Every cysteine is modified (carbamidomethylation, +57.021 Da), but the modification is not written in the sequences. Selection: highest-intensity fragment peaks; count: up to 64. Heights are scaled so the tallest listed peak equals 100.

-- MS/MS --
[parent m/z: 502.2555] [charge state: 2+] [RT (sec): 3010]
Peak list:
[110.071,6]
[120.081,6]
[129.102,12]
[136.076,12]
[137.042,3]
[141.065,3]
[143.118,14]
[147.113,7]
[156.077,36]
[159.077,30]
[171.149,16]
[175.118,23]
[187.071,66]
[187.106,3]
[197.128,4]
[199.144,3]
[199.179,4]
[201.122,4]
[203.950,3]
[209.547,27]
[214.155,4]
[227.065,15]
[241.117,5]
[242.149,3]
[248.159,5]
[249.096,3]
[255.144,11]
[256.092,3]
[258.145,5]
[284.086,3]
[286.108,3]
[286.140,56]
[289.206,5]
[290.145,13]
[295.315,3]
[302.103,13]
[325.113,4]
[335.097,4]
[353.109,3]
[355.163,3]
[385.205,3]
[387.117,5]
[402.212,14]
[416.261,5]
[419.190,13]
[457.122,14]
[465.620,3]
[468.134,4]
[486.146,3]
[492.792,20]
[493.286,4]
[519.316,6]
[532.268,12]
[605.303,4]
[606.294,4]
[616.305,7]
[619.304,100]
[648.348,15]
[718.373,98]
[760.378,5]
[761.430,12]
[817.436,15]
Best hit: DAVVSIEDR
Conf.: 99%
Next best: none found
Precursor error: -1.7 ppm | Bonds covered: 7 of 8 | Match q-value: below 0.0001 | Order not shown by the fragments: D1-A2
Assigned peaks:
159.08 → a2
171.15 → int VV-CO
175.12 → y1
187.07 → b2
187.11 → int VS
199.14 → int VV
201.12 → int SI
258.15 → a3
286.14 → b3
290.15 → y2
385.21 → b4
419.19 → y3
532.27 → y4
619.30 → y5
718.37 → y6
817.44 → y7

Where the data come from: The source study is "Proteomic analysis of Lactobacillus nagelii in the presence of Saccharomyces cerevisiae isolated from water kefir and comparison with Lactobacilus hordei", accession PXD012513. Conditions of this sample: organism: Liquorilactobacillus hordei; strain: TMW 1.1822; material: whole culture cells; treatment: none (single culture); time: 10 hour; medium: water kefir medium. Protease for the digest: trypsin. Spectra from Q Exactive HF, fragmentation method HCD.